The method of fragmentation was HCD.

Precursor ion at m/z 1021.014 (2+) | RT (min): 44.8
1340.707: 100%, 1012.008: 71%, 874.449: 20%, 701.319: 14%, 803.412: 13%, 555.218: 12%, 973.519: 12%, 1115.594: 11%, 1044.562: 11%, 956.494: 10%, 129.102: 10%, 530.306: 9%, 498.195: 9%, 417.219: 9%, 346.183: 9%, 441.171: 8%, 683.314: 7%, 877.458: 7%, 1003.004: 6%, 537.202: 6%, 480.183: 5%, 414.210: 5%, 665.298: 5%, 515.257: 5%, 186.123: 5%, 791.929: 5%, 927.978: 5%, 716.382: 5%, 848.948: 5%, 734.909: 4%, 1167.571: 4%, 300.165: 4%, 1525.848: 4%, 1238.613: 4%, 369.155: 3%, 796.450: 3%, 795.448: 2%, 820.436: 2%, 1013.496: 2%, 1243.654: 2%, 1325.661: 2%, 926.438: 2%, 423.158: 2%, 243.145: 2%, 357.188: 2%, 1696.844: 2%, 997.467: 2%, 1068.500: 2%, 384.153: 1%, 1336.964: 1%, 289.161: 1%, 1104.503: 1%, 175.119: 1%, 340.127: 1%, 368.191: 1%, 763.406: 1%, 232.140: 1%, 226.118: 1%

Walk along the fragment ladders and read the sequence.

The precursor, m/z 1021.014 with charge state 2+, has neutral mass 2040.013 Da.

With water plus a proton (19.018) as the starting point, the y ladder from the C-terminus reads:
y1 175.119: +156.101 = R
y2 232.140: +57.021 = G
y3 289.161: +57.021 = G
y4 346.183: +57.022 = G
y5 417.219: +71.036 = A
y6 530.306: +113.087 = L/I
y7 716.382: +186.076 = W
y8 803.412: +87.030 = S
y9 874.449: +71.037 = A
y10 973.519: +99.070 = V
y11 1044.562: +71.043 = A
y12 1115.594: +71.032 = A
y13 1243.654: +128.060 = Q
y14 1340.707: +97.053 = P
Going from the last y ion to the whole peptide (MH+): 700.31 = a gap of unknown composition

b-ion series, N-terminus onward, starting at 1.007 (a proton):
b(n) 701.319: +700.312 = a gap of unknown composition
b(n) 926.438: +225.119 = a gap that could be P + Q
b(n) 997.467: +71.029 = A
b(n) 1068.500: +71.033 = A
b(n) 1167.571: +99.071 = V
b(n) 1238.613: +71.042 = A
b(n) 1325.661: +87.048 = S

The steps fix [700.312]PQAAVASWLAGGGR, where a mass stands for residues that they leave open. Leu and Ile weigh the same, so both are written L.

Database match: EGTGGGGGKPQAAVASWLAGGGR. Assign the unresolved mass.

700.312 = EGTGGGGGK (calculated 700.314)
Whole peptide: calculated 2040.014 Da, measured 2040.013.

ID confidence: firm
Labelled peaks: y14+ at 1340.707, precursor-H2O++ at 1012.008, y9+ at 874.449, b9+ at 701.319, y8+ at 803.412, b8-H2O+ at 555.218, y10+ at 973.519, y12+ at 1115.594, y11+ at 1044.562, y22++ at 956.494, y6+ at 530.306, b7-H2O+ at 498.195, y5+ at 417.219, y4+ at 346.183, b6-H2O+ at 441.171, b9-H2O+ at 683.314, y20++ at 877.458, int GK at 186.123, y17++ at 791.929, y21++ at 927.978, y7+ at 716.382, y19++ at 848.948, y15++ at 734.909, b14+ at 1167.571, int GGGK at 300.165, b15+ at 1238.613, y18++ at 820.436, y13+ at 1243.654, b16+ at 1325.661, b11+ at 926.438, int GGK at 243.145, b12+ at 997.467, b13+ at 1068.500, b5-H2O+ at 384.153, y3+ at 289.161, y1+ at 175.119, int PQAA at 368.191, y16++ at 763.406, y2+ at 232.140, int PQ at 226.118